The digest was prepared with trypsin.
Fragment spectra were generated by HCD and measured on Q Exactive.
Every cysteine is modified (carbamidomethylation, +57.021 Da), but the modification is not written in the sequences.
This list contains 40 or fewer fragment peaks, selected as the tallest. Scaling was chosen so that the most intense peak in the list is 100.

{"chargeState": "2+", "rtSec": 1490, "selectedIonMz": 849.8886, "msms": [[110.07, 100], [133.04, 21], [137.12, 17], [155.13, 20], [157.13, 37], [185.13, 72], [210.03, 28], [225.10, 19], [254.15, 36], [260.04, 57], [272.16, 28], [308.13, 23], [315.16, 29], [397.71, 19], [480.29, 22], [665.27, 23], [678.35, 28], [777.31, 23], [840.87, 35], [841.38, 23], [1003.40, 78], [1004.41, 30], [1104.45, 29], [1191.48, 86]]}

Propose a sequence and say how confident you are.
AISVHSTPEGCSSACK[Label:13C(6)15N(2)]
Assignment confidence: 99%
Close rivals: nothing close

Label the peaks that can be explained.
- y1, 155.13
- y2, 315.16
- y7, 777.31
- y9, 1003.40
- y10, 1104.45
- y11, 1191.48
- b2, 185.13
- b3, 272.16
- y1-H2O, 137.12
- b3-H2O, 254.15
- b7-H2O, 678.35
- a2, 157.13
- p-H2O++, 840.87
- p-NH3++, 841.38
- int(HS), 225.10
- imm(H), 110.07
- imm(C(cam)), 133.04

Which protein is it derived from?
Insulin-like growth factor 2 mRNA-binding protein 1 (IGF2BP1, Q9NZI8, Homo sapiens), residues 243 to 258.